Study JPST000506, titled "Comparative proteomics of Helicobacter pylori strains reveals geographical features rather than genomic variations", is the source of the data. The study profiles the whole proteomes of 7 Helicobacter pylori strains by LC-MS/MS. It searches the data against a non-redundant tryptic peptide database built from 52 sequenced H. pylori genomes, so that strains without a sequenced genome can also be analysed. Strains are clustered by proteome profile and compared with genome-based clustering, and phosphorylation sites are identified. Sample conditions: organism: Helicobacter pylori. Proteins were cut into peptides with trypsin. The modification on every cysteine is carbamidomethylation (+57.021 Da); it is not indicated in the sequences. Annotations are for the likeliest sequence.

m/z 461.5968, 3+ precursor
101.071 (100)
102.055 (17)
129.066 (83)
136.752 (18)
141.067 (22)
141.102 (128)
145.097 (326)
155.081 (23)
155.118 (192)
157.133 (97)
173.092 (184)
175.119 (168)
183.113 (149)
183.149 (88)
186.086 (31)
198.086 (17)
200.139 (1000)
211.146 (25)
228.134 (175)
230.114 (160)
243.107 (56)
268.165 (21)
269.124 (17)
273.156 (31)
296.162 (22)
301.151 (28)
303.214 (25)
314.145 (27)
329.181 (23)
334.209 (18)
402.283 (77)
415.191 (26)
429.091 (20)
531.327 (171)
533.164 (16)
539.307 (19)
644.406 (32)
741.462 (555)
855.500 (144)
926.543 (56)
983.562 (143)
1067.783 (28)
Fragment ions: y(1) = 175.119 | y(2) = 303.214 | y(3) = 402.283 | y(4) = 531.327 | y(5) = 644.406 | y(6) = 741.462 | y(7) = 855.500 | y(8) = 926.543 | y(9) = 983.562 | b(2) = 228.134 | b(3) = 329.181 | a(2) = 200.139 | int. AG-CO = 101.071 | int. AG = 129.066 | int. TA-CO = 145.097 | int. TA-H2O = 155.081 | int. TA = 173.092 | int. PI-CO = 183.149 | int. AN = 186.086 | int. PI = 211.146 | int. TAG = 230.114 | int. GAN = 243.107 | int. TAGA = 301.151 | int. AGAN = 314.145 | imm(E) = 102.055
Ranking:
  NITAGANPIEVKR, 0.99
Modified residues: none
Molecular formula: C59H103N19O19
Precursor mass error: +0.6 ppm
Precursor neutral mass: 1381.769 Da
Order taken from the database: N1-I2